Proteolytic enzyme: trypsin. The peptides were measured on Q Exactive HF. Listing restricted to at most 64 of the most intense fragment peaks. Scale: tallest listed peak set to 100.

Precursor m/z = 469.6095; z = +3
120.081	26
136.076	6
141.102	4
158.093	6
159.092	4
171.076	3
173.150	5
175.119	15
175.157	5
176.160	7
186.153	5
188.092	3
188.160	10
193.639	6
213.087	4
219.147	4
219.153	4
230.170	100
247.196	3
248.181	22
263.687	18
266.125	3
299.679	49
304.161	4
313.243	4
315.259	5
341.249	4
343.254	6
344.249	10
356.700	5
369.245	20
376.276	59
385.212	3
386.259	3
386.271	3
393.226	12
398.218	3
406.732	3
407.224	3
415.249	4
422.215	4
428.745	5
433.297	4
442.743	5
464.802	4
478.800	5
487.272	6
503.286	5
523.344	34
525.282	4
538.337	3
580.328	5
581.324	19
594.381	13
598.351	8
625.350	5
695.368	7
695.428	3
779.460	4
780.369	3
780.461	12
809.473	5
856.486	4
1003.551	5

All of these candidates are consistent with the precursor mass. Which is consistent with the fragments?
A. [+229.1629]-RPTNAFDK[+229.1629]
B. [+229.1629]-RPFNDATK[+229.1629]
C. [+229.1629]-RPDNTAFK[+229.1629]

C; [+229.1629]-RPDNTAFK[+229.1629].

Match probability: 99%
Labelled peaks: cleaved tag 230.17; y(1) 376.28; b(3)++ 299.68; y(2) 523.34; immonium F 120.08; b(3)-NH3 581.32; y(3) 594.38; b(3) 598.35; b(4)-NH3 695.37; b(1)++ 193.64; b(6)++ 442.74; b(4)++ 356.70; y(5) 809.47; b(1) 386.27; b(5)-H2O++ 398.22; y(4) 695.43; b(5)++ 407.22